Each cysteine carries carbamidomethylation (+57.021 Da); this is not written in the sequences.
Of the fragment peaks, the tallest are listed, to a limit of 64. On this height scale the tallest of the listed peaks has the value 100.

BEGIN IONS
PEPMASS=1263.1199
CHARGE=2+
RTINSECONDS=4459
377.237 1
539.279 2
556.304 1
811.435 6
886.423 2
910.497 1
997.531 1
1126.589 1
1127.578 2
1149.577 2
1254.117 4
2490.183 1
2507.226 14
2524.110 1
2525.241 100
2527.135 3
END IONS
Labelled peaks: y7 (811.435), y8 (910.497), y9 (997.531), y10 (1126.589), y21^2 (1149.577), b5 (556.304), b8 (886.423), b5-17 (539.279), prec-18^2 (1254.117), prec (2525.241)
Top hit: QVSQLDSQSAQNIESVGTLYVMK, 90%
Formula: C107H177N29O39S
Calculated monoisotopic mass: 2524.2479 Da
Cleavages seen: 7 of 22
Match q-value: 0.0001

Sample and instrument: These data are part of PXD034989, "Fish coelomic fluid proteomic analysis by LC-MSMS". Cleaved with trypsin. The peptides were measured on timsTOF Pro.